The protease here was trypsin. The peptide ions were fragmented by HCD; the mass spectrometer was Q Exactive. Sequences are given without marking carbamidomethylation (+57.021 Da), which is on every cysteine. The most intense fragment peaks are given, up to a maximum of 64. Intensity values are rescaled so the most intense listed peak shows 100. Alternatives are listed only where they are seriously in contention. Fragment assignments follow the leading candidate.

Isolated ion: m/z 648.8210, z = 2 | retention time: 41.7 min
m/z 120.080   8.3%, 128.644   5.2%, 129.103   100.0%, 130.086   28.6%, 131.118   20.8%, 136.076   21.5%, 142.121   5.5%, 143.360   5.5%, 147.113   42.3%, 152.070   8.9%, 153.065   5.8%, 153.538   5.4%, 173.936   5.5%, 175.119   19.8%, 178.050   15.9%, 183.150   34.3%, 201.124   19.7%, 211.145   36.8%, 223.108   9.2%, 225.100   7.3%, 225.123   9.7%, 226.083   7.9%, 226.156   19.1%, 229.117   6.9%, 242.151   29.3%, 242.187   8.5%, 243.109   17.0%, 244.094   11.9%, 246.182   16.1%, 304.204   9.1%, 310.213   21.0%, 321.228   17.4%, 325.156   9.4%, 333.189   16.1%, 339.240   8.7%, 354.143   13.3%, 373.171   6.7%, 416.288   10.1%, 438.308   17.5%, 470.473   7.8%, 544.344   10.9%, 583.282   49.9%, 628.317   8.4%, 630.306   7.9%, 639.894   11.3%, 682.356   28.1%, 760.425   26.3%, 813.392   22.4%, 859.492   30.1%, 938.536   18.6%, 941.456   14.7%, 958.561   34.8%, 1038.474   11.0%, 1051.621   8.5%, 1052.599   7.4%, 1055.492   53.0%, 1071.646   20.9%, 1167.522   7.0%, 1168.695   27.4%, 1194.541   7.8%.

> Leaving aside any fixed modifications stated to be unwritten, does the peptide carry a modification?
No, none.

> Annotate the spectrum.
175.119 -> y1, 333.189 -> y3, 583.282 -> y5, 682.356 -> y6, 813.392 -> y7, 941.456 -> y8, 1055.492 -> y9, 242.151 -> b2, 1038.474 -> y9-NH3, 225.123 -> b2-NH3, 136.076 -> immonium Y

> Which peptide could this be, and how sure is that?
1. IQNQMVSYTGR (high)

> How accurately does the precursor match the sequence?
Taking 648.8219 as the calculated m/z, the error equals -1.4 ppm.

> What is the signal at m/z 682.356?
That's y6 at m/z 682.356, in other words the last 6 residues (VSYTGR), charge 1+.